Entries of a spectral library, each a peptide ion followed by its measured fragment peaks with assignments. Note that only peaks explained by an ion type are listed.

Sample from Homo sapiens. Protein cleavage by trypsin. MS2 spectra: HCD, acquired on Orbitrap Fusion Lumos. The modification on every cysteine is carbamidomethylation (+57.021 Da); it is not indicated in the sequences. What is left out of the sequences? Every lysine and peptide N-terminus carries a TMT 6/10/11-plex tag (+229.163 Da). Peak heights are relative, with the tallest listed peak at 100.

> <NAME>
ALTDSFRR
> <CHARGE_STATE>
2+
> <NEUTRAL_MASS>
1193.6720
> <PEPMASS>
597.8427
       m/z  rel. int.        ion
    120.08          6 F immonium
    158.09          6      y1-17
    175.12        100         y1
    230.17         76 cleaved tag
    273.21          9         a1
    301.21         22         b1
    391.21          6     y6(2+)
    414.29         14         b2
    510.79         19     b7(2+)
    515.34          7         b3
    548.30          9      y4-17
    565.32         16         y4
    588.84         44 precursor-18(2+)
    589.33         66 precursor-17(2+)
    630.37         55         b4
    717.40         17         b5
    836.47          8         a6
    846.45          5      b6-18
    864.46         14         b6
    992.57          7         a7
   1002.55          5      b7-18
   1020.56         32         b7
$$$$
P(correct): 99%